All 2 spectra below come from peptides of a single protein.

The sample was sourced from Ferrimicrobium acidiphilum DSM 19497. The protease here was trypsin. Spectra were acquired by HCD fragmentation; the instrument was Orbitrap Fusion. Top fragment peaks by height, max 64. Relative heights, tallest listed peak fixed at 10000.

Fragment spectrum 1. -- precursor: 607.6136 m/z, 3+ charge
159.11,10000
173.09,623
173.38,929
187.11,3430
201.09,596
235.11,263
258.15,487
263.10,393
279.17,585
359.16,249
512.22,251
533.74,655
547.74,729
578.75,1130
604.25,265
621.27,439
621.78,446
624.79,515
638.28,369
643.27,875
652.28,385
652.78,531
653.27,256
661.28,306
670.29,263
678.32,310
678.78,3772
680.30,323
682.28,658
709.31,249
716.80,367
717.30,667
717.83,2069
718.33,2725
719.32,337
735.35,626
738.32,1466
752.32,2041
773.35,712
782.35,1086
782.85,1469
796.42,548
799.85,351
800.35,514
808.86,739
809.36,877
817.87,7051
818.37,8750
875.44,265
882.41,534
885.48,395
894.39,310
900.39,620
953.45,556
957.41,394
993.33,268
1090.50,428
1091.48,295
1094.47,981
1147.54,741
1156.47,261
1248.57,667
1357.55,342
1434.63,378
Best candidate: SVAEGETGHAFGHFDFL
Probability correct: 99%
Other possibilities: none found
Fragment assignments: {"159.11": "a2", "173.09": "AE-CO internal", "187.11": "b2", "201.09": "AE internal", "235.11": "FD-CO internal", "258.15": "b3", "263.10": "FD internal", "279.17": "y2", "624.79": "y11²⁺", "678.32": "y5", "680.30": "y12-H2O²⁺", "717.83": "y13²⁺", "718.33": "y13²⁺ iso1", "735.35": "y6", "773.35": "y14-H2O²⁺", "782.35": "y14²⁺", "782.85": "y14²⁺ iso1", "808.86": "y15-H2O²⁺", "809.36": "y15-H2O²⁺ iso1", "817.87": "y15²⁺", "818.37": "y15²⁺ iso1", "882.41": "y7", "953.45": "y8", "1090.50": "y9", "1147.54": "y10", "1248.57": "y11", "1434.63": "y13"}

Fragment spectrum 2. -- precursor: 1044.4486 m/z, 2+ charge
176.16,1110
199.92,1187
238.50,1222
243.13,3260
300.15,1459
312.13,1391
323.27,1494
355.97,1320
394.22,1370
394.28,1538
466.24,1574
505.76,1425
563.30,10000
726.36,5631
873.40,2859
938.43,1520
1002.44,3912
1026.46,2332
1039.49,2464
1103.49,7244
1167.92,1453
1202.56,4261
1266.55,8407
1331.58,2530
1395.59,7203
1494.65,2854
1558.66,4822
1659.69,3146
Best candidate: IEGETYEYTEM[Oxidation]YPGFSR
Probability correct: 99%
Other possibilities: none found
Fragment assignments: {"243.13": "b2", "300.15": "b3", "466.24": "y4", "563.30": "y5", "726.36": "y6", "873.40": "y7", "938.43": "y8-CH4SO", "1002.44": "y8", "1039.49": "y9-CH4SO", "1103.49": "y9", "1202.56": "y10-CH4SO", "1266.55": "y10", "1395.59": "y11", "1494.65": "y12-CH4SO", "1558.66": "y12", "1659.69": "y13"}

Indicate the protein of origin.
Rubrerythrin-1 (rbr1, A0A0D8FWX3).

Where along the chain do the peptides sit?
SVAEGETGHAFGHFDFL (48-64), IEGETYEYTEMYPGFSR (87-103).

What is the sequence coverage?
Out of 139 residues, 34; that is 24%.